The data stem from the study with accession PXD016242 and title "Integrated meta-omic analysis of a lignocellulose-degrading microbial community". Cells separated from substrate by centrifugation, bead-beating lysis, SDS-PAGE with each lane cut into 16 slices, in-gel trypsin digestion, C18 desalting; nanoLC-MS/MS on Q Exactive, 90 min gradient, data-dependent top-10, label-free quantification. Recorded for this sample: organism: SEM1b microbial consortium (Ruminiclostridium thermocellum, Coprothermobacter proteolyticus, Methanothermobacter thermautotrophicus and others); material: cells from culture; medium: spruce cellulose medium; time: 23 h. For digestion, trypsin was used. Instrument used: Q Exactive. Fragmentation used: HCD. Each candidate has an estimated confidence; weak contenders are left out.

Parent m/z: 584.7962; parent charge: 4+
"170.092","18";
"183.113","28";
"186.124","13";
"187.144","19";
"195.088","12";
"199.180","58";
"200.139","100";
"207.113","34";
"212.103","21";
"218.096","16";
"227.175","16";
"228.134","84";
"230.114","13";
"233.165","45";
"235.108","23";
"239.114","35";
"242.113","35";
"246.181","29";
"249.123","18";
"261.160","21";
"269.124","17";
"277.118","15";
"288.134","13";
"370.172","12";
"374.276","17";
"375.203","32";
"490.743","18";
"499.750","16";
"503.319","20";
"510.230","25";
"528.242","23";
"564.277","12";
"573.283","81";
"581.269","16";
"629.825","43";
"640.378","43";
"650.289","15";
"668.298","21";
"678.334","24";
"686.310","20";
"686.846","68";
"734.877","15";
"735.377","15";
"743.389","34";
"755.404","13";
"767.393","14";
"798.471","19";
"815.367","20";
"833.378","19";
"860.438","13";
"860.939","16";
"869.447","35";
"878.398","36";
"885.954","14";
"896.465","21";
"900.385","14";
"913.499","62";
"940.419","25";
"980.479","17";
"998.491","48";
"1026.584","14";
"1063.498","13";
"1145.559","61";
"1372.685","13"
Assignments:
y2: 246.181
y3: 374.276
y4: 503.319
y5: 640.378
y6: 755.404
y7: 869.447
y8: 998.491
y8(2+): 499.750
y9: 1145.559
y9(2+): 573.283
y10(2+): 629.825
y11: 1372.685
y11(2+): 686.846
y12(2+): 743.389
y14(2+): 860.438
y8-18: 980.479
y8-18(2+): 490.743
y9-18(2+): 564.277
y11-17(2+): 678.334
y12-17(2+): 734.877
b3-18: 242.113
b6-18: 528.242
b8-18: 686.310
b9-18: 833.378
int. LN-28: 200.139
int. SF-28: 207.113
int. TQ-18: 212.103
int. LN: 228.134
int. TQ: 230.114
int. FL-28: 233.165
int. SF: 235.108
int. FE-28: 249.123
int. FL: 261.160
int. FE: 277.118
int. FLN: 375.203
int. DHEK: 510.230
y12-17(2+)+i: 735.377
y14(2+)+i: 860.939
Best candidate: GTTGTQASFLNLFENDHEKVK, probability 0.99
PTMs: none
Error: +4.8 ppm
Cleavages seen: 12 of 20
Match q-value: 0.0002
Protein's organism: Acetivibrio thermocellus